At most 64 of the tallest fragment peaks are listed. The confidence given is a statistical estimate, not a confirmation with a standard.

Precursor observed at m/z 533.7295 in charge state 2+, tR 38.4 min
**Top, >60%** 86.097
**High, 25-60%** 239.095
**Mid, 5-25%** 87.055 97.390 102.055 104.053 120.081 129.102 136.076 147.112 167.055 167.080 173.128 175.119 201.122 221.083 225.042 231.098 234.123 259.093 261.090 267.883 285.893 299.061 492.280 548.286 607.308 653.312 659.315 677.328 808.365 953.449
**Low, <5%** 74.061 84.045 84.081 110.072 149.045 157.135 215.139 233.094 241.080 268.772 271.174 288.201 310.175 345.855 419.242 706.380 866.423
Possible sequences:
1. EEMEEMLR	very high
Monoisotopic mass: 1065.4471 Da; Precursor error: -2.5 ppm; Explained intensity: 46%; From protein: U3 small nucleolar RNA-associated protein 14 (UTP14, Q04500); Location: 467-474; Organism: Saccharomyces cerevisiae; Neutral mass: 1065.444 Da; Order taken from the database: none
Ion assignments: 84.045 is immonium E-H2O, 86.097 is immonium L/I, 102.055 is a1, 104.053 is immonium M, 175.119 is y1, 231.098 is a2, 233.094 is internal-EM-CO, 241.080 is b2-H2O, 259.093 is b2, 261.090 is internal-EM, 271.174 is y2-NH3, 288.201 is y2, 419.242 is y3, 548.286 is y4, 659.315 is y5-H2O, 677.328 is y5, 808.365 is y6

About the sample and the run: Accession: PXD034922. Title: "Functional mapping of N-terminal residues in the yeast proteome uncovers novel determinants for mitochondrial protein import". Species of origin: Saccharomyces cerevisiae. Conditions of this sample: strain: BY4741; material: cells; genotype: NAT3-protein A tagged; treatment: bait Nat3p (NatB); extract: IgG affinity purification of translating ribosomes (sel-TRAP). The digest was prepared with trypsin. Fragmentation by HCD; spectra measured on Q Exactive.